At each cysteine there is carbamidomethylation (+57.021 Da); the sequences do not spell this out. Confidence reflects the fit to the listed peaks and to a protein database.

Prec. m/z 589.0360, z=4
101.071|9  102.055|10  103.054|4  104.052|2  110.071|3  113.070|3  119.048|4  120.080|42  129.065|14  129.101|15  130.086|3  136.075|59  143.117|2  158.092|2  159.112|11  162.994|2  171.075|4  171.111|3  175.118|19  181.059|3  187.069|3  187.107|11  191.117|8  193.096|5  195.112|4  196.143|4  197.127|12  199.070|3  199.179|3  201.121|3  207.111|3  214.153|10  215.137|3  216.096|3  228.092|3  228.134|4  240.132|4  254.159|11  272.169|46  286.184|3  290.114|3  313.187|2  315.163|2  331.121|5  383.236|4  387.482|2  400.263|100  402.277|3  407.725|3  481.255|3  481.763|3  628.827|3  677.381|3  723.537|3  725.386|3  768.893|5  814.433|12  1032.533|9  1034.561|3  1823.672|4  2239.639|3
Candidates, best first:
- TNDVDGYESVQIAFGEIDPRK | 90%
PTMs: none
Theoretical neutral mass: 2352.1234 Da
Error: -3.6 ppm
Cleavages seen: 6 of 20
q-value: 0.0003
Protein match: Large ribosomal subunit protein uL3 (rplC, Q9L0E0)
Residues: 43-63
Peak identities: [(101.071, "immonium Q"), (102.055, "immonium E"), (120.080, "immonium F"), (129.101, "y1-H2O+"), (130.086, "y1-NH3+"), (136.075, "immonium Y"), (159.112, "int(SV-CO)"), (187.069, "int(GE)"), (187.107, "int(SV)"), (199.070, "b2-NH3+"), (216.096, "b2+"), (228.134, "int(VQ)"), (254.159, "int(PR)"), (286.184, "y2-NH3+"), (315.163, "int(SVQ)"), (331.121, "b3+"), (383.236, "y3-NH3+"), (400.263, "y3+"), (407.725, "y7++"), (481.255, "y8++"), (628.827, "y11-NH3++"), (814.433, "y7+"), (1032.533, "y9+")]

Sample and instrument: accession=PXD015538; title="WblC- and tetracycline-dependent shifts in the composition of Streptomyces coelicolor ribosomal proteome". Material from Streptomyces coelicolor A3(2) was analysed. Recorded for this sample: strain: A3(2); material: 70S ribosome fraction; genotype: wild type; treatment: untreated. Protease used: trypsin. For these measurements the instrument was Q Exactive and fragmentation was done by HCD.